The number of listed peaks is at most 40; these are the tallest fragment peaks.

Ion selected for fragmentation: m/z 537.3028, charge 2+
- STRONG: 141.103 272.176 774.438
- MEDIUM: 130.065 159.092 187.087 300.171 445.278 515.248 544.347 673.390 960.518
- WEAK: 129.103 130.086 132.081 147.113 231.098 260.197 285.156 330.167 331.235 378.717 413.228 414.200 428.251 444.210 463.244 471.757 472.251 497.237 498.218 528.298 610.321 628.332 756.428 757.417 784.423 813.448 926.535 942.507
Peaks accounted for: 129.10 y1-H2O+; 130.09 y1-NH3+; 147.11 y1+; 159.09 immonium W; 231.10 TE internal; 260.20 y2+; 272.18 a2+; 285.16 VNA internal; 300.17 b2+; 330.17 TEV internal; 331.24 y3+; 378.72 y7-H2O++; 414.20 EVNA internal; 428.25 y4-NH3+; 444.21 TEVN internal; 445.28 y4+; 471.76 y8-H2O++; 472.25 y8-NH3++; 528.30 precursor-H2O++; 544.35 y5+; 673.39 y6+; 756.43 y7-H2O+; 757.42 y7-NH3+; 774.44 y7+; 942.51 y8-H2O+; 960.52 y8+
Best hit: LWTEVNALK
Reliability: high, 99%
Competing matches: none
Modifications: none
Chemical formula: C50H80N12O14
Explained intensity: 69%
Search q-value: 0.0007
Protein match: C-type lectin domain family 3 member A (CLEC3A, O75596)
Taxon: Homo sapiens
Precursor neutral mass: 1072.591 Da

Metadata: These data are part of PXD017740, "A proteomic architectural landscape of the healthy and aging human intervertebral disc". Species of origin: Homo sapiens. The sample: material: intervertebral disc; extract: 4M guanidine hydrochloride extract, tryptic peptides; fraction: high pH reversed-phase fraction 2. Protease used: trypsin. Setup: Orbitrap Fusion Lumos, HCD.